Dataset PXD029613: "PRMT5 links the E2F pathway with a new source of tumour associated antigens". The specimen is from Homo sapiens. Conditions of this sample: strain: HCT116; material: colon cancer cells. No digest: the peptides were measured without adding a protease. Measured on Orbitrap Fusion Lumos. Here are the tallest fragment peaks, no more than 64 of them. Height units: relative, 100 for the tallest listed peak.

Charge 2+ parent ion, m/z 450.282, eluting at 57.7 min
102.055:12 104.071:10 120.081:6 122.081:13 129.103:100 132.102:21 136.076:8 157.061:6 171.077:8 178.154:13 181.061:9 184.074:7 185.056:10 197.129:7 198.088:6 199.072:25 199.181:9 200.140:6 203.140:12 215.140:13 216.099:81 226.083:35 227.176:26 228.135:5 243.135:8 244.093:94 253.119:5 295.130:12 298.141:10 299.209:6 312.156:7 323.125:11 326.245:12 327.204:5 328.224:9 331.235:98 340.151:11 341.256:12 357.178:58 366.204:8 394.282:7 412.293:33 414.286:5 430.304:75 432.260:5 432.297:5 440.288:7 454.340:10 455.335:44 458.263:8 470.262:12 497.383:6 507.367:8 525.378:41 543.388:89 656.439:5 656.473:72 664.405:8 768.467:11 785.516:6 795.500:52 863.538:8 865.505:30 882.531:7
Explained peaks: 132.102 -> y1, 203.140 -> y2, 331.235 -> y3, 430.304 -> y4, 543.388 -> y5, 656.473 -> y6, 785.516 -> y7, 244.093 -> b2, 357.178 -> b3, 470.262 -> b4, 768.467 -> b7, 412.293 -> y4-H2O, 226.083 -> b2-H2O, 340.151 -> b3-NH3, 216.099 -> a2, 199.181 -> internal LL-CO, 200.140 -> internal KA, 215.140 -> internal EL-CO, 227.176 -> internal LL, 243.135 -> internal EL, 299.209 -> internal VKA, 326.245 -> internal LLV, 341.256 -> internal LVK, 454.340 -> internal LLVK, 102.055 -> imm(E)
Peptide matches:
1. NELLVKAL - 99%
Modified residues: none | Calculated mass: 898.5488 Da | Share of listed intensity explained: 60% | Backbone bonds with an ion: 7 of 7 | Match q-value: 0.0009 | Organism: Homo sapiens | Residues whose order the peaks leave open: none